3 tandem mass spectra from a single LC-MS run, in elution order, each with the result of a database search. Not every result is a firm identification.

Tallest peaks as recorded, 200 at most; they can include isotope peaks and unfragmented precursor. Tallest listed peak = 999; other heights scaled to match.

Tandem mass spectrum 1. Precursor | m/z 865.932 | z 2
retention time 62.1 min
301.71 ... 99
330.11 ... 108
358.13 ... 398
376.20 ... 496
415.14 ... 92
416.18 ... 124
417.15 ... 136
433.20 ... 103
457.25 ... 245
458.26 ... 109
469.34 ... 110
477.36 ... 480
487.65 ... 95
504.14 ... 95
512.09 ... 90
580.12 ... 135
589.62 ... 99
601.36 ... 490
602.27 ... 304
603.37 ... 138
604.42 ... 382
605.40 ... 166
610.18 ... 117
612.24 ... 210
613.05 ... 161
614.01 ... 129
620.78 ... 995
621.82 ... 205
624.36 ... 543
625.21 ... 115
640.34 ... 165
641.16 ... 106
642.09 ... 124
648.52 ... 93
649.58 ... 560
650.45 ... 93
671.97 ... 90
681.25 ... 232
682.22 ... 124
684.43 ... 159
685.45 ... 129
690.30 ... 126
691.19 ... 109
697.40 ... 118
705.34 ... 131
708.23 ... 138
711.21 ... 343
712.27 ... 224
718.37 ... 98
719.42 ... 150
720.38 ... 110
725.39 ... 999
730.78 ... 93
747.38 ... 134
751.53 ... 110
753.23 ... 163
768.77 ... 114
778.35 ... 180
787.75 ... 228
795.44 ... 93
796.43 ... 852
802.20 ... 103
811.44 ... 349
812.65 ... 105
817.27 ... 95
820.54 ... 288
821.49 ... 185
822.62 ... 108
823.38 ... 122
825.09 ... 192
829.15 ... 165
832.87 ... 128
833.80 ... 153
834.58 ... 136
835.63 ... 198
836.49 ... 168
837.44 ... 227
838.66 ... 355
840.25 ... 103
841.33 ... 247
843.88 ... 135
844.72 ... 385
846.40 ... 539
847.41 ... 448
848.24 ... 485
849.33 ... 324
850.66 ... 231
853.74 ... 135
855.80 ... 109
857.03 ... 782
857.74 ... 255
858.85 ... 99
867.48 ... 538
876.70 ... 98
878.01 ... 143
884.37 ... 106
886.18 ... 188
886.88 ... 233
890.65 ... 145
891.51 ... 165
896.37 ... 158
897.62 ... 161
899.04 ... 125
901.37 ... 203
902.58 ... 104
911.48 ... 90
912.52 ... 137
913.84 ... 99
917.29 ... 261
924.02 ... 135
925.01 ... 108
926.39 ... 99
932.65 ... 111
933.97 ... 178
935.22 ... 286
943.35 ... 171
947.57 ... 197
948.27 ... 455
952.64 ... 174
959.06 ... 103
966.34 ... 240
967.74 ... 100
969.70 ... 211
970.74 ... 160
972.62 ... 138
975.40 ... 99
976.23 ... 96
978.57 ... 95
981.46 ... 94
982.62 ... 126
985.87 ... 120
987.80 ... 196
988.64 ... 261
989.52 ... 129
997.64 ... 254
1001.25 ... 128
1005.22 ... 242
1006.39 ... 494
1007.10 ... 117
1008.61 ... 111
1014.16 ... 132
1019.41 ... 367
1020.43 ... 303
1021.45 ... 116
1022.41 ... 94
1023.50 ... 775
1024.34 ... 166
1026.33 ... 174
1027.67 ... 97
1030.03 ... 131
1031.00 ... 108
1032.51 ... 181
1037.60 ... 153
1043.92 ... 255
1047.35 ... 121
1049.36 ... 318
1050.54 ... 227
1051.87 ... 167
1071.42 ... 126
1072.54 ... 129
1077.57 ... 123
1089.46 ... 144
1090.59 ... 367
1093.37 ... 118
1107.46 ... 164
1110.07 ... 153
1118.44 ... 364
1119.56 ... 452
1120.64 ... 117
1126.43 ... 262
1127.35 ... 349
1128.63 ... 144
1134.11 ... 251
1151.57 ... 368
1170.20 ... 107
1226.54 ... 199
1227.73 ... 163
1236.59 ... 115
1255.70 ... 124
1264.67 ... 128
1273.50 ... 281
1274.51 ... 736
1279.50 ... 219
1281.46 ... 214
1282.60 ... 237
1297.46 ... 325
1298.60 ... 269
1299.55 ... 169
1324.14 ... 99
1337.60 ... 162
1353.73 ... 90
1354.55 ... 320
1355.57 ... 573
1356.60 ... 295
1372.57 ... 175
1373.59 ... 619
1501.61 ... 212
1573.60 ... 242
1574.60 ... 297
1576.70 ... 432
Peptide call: FGSC[+57.0215]QQGVAATFTK[+229.1629] - strong, 90%
Mods: carbamidomethylation on C4 and a TMT 6/10/11-plex tag on K14 | Molecular formula: C73[13C]4H120N19[15N]O23S | Intensity explained: 19% | Source protein: Integrin alpha-6 (ITGA6, P23229) | Position in protein: 185-198 | Observed mass: 1729.849 Da
Annotation: y1-H2O 358.13, y1 376.20, y2 477.36, b5 580.12, y3 624.36, y3+i 625.21, b6-H2O 690.30, b6 708.23, y4 725.39, y5 796.43, p-H2O(2+) 857.03, b10 1006.39, y8 1023.50, y8+i 1024.34, b11-H2O 1089.46, b11 1107.46, y9 1151.57, b13-H2O 1337.60, b13 1355.57, b13+i 1356.60

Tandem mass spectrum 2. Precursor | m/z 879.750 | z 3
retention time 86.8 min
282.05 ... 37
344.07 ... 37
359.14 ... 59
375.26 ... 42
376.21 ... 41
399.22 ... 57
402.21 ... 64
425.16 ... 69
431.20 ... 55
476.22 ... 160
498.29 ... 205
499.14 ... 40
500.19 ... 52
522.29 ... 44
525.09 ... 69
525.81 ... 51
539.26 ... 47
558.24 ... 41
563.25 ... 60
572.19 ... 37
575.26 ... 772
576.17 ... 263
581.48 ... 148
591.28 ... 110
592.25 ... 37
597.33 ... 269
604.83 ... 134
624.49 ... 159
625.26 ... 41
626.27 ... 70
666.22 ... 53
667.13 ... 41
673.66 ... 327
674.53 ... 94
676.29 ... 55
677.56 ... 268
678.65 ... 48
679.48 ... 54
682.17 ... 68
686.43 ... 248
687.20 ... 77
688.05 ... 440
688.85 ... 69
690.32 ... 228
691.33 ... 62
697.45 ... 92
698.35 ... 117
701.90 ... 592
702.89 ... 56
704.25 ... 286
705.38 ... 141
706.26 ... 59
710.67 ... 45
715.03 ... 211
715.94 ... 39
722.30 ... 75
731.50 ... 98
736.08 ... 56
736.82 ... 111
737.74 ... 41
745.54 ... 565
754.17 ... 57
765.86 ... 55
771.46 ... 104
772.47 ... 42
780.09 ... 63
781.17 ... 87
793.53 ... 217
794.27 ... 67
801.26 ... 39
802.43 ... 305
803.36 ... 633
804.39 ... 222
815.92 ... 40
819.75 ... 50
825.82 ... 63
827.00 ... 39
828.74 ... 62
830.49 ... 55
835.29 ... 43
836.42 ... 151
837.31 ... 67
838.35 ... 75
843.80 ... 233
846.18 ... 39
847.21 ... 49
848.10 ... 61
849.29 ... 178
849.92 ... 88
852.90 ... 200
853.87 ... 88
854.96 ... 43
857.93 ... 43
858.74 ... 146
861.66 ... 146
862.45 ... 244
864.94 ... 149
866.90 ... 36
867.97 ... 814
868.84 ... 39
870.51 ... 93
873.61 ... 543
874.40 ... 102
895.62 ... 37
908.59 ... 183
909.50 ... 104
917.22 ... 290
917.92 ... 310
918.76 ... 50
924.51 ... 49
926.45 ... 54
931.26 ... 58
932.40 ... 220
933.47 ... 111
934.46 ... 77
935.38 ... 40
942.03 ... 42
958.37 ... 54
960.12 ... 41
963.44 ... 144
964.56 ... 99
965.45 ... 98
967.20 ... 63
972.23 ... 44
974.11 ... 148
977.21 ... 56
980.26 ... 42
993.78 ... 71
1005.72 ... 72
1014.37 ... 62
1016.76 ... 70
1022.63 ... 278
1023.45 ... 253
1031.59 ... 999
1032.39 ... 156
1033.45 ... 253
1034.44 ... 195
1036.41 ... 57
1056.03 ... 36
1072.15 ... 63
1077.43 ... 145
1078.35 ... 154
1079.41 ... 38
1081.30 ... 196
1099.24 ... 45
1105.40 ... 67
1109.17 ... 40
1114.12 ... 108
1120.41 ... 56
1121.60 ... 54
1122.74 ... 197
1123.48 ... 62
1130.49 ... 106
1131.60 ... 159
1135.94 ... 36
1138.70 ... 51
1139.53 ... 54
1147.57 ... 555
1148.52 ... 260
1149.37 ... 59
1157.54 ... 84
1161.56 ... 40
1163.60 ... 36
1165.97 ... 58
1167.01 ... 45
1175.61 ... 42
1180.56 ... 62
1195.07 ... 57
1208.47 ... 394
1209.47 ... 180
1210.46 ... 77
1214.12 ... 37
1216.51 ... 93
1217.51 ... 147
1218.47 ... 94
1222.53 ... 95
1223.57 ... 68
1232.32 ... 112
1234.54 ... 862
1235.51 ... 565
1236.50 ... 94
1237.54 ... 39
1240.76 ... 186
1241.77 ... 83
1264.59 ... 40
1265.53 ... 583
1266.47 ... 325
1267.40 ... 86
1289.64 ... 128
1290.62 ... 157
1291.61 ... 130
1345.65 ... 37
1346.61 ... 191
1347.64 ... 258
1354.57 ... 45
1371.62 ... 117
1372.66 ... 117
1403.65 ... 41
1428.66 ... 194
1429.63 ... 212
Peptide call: [+229.1629]-NSC[+57.0215]IVC[+57.0215]NMGHSNTEIDVTSLR selected as M+1 - weak, 60% / [+229.1629]-N[+0.9840]SC[+57.0215]IVC[+57.0215]NMGHSNTEIDVTSLR - very weak, 10%
Observed mass: 2636.228 Da (M+1 peak)
Annotation, assuming the first: b1 344.07, y3 375.26, b2 431.20, y4 476.22, a3 563.25, y5 575.26, y5+i 576.17, b3 591.28, b3+i 592.25, y12(2+) 686.43, y6 690.32, y6+i 691.33, b10(2+) 701.90, b4 704.25, b4+i 705.38, y13(2+) 715.03, b11(2+) 745.54, b12(2+) 802.43, y7 or b5 803.36, b13-H2O(2+) 843.80, b13(2+) 852.90, p-H2O(3+) 873.61, y16(2+) or b14(2+) 917.22, y8 932.40, y8+i 933.47, b6 963.44, b6+i 964.56, b15(2+) 974.11, b16(2+) 1031.59, y9 1033.45, y9+i 1034.44, b7 1077.43, b18(2+) 1131.60, y10 1147.57, y10+i 1148.52, b8 1208.47, b8+i 1209.47, b20-H2O(2+) 1222.53, y11 1234.54, y11+i 1235.51, b9 1265.53, b9+i 1266.47, y12 1371.62, y12+i 1372.66, y13 1428.66, y13+i 1429.63

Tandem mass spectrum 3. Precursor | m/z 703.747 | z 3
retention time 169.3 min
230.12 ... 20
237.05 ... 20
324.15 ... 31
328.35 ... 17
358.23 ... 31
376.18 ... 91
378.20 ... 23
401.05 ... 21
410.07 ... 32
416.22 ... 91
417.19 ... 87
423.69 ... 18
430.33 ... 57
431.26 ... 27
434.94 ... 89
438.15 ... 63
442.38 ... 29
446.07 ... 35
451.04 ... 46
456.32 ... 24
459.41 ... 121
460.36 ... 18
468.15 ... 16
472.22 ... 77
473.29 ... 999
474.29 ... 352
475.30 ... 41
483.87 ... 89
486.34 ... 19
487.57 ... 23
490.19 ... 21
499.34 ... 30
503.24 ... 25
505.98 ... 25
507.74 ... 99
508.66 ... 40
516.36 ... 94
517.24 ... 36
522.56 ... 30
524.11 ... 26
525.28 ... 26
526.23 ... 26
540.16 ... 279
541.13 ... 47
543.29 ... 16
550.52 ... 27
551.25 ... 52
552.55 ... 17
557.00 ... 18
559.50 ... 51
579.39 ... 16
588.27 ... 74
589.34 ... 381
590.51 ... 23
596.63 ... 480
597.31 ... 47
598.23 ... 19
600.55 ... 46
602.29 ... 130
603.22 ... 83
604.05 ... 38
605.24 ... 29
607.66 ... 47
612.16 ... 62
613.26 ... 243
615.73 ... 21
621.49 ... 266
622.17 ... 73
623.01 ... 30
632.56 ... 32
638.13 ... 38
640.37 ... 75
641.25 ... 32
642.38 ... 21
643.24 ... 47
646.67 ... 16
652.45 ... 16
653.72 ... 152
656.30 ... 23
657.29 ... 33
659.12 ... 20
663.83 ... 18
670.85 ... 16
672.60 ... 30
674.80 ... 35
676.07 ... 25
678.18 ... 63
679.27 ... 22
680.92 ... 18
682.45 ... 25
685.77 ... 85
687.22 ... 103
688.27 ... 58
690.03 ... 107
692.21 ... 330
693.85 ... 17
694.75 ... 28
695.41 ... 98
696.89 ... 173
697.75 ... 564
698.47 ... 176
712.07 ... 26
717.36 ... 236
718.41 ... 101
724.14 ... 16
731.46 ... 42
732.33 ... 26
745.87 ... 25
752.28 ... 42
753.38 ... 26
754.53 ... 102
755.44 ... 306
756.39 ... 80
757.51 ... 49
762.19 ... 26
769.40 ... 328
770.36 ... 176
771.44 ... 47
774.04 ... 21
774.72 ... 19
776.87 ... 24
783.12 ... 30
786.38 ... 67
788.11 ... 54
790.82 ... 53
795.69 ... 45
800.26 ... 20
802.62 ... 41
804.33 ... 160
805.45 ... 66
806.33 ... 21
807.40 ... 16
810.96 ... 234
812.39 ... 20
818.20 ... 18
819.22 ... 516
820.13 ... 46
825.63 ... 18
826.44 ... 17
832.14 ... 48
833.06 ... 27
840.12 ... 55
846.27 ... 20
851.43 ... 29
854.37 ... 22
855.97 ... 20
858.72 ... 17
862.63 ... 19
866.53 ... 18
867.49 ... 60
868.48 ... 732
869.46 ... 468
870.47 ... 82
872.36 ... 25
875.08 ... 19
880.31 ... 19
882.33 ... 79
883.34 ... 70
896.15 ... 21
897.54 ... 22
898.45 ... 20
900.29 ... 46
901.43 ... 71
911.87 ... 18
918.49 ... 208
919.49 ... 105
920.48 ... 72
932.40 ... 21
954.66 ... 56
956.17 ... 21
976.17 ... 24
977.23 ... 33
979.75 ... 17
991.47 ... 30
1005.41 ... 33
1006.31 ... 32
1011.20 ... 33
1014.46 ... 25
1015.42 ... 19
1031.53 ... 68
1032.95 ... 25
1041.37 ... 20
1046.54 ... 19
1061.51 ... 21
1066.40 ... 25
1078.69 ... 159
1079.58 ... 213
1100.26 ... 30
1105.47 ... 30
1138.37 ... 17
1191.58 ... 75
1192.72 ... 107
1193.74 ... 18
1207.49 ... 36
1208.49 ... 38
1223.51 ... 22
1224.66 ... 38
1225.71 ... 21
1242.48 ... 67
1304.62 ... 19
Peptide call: [+229.1629]-SLPEVLPILNSDEPK[+229.1629] - very strong, 99%
Mods: a TMT 6/10/11-plex tag on the N-terminus and a TMT 6/10/11-plex tag on K15 | Molecular formula: C90[13C]8H163N19[15N]2O29 | Intensity explained: 47% | Source protein: Integrin alpha-6 (ITGA6, P23229) | Position in protein: 638-652 | Observed mass: 2108.219 Da
Annotation: y1 376.18, b2 430.33, b6(2+) 434.94, y2 473.29, y2+i 474.29, a3 499.34, y7-NH3(2+) or y7-H2O(2+) 507.74, y7(2+) 516.36, b8(2+) 540.16, b9(2+) 596.63, y3 602.29, y9(2+) 621.49, b10(2+) 653.72, b4 656.30, b11(2+) 696.89, p-H2O(3+) 697.75, y4 717.36, y4+i 718.41, b12(2+) 754.53, b5 755.44, b5+i 756.39, y5 804.33, y5+i 805.45, b13(2+) 819.22, b6 868.48, b6+i 869.46, y6 918.49, y6+i 919.49, y7 1031.53, b8 1078.69

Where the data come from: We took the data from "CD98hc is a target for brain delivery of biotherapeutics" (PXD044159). Source species: Homo sapiens. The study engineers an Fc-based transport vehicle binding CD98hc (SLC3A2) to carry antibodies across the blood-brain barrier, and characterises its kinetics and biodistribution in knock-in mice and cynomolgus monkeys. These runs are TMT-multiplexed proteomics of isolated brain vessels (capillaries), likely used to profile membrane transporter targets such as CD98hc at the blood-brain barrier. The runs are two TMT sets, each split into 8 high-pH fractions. Digestion of the proteins employed trypsin. The measurements used Orbitrap Fusion as the mass spectrometer and CID for fragmentation. Fragment m/z values are accurate only to about 0.5.